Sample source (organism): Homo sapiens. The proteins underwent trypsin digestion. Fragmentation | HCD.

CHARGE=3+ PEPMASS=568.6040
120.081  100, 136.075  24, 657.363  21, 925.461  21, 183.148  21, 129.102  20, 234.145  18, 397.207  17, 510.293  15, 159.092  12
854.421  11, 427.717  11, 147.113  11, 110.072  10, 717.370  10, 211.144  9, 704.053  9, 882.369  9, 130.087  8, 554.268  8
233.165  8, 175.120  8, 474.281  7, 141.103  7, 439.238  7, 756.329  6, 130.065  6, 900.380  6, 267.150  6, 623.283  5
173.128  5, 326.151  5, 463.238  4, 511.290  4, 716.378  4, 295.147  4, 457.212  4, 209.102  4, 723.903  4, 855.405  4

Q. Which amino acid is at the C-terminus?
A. K = lysine.

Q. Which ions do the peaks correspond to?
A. y1+ +K 147.11, y2+ +S 234.15, y3+ +Y 397.21, y4+ +L 510.29, y5+ +F 657.36, b3+ +PPM 326.15, b4+ +L 439.24, b5+ +D 554.27, b7+ +SD 756.33, b9+ +GS 900.38, y1-H2O+ 129.10, y1-NH3+ 130.09, b6-H2O+ 623.28, b9-H2O+ 882.37, internal-FF-CO 267.15, internal-FF 295.15, internal-PMLD 457.21, imm F 120.08, imm Y 136.08

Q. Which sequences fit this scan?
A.
1) PPMLDSDGSFFLYSK [secure, 99%]